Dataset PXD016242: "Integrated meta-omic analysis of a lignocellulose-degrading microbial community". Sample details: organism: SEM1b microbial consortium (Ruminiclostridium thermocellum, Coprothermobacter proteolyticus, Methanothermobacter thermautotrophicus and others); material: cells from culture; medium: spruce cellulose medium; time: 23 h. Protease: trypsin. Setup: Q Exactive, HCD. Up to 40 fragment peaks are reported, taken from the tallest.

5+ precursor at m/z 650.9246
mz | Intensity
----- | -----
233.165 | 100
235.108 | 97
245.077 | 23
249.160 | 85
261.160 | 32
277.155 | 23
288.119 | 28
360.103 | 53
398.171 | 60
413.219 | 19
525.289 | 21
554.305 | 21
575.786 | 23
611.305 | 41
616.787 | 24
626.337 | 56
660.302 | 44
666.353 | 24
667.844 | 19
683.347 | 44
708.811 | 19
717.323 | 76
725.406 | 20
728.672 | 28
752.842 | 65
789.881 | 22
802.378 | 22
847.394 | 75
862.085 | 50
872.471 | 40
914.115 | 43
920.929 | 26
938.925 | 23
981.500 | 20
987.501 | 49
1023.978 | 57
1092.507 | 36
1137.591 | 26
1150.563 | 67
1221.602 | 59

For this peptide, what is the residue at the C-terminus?
Arginine, symbol R.

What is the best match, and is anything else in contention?
AYYLGVSSILHGLASDVANSYEDRDEHIR (prob. 0.99)

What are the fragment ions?
235.108 (b2), 245.077 (int ED), 249.160 (int YL-CO), 277.155 (int YL), 398.171 (b3), 413.219 (y6++), 554.305 (y4), 616.787 (y9++), 660.302 (y10++), 708.811 (y11-NH3++), 717.323 (y11++), 728.672 (y19+++), 752.842 (y12++), 802.378 (y13++), 862.085 (y23+++), 914.115 (y25+++), 938.925 (y16++), 1023.978 (y18++), 1092.507 (y19++)

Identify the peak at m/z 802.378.
The peak at m/z 802.378 is assigned to y13++, which represents the last 13 residues (VANSYEDRDEHIR), charge 2+.